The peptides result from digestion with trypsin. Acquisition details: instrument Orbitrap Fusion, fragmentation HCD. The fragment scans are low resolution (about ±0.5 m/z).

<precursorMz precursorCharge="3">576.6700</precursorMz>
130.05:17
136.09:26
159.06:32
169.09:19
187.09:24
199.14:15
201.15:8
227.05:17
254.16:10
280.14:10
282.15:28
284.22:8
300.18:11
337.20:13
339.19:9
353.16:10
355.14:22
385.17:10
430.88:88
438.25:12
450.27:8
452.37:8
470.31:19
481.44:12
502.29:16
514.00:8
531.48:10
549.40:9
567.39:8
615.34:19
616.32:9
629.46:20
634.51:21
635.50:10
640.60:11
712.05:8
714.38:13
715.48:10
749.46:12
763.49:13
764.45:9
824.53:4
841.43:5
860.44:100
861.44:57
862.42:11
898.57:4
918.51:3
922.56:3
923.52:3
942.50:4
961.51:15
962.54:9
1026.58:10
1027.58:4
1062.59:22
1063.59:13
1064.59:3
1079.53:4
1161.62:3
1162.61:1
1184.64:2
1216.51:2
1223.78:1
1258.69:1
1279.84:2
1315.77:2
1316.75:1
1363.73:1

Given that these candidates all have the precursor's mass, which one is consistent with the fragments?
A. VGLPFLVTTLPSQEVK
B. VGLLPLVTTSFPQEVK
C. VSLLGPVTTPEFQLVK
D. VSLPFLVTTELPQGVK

Answer: C

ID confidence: 99%
Peak labels: 130.05: y1-NH3, 159.06: a2, 169.09: b2-H2O, 187.09: b2, 282.15: b3-H2O, 284.22: b6^2+, 300.18: b3, 430.88: y7^2+, 452.37: b5-H2O, 470.31: b5, 481.44: y8^2+, 549.40: b6-H2O, 567.39: b6, 634.51: y5, 635.50: y5 iso1, 749.46: b8-H2O, 763.49: y6, 860.44: y7, 861.44: y7 iso1, 961.51: y8, 962.54: y8 iso1, 1062.59: y9, 1063.59: y9 iso1, 1161.62: y10, 1162.61: y10 iso1, 1258.69: y11, 1315.77: y12, 1316.75: y12 iso1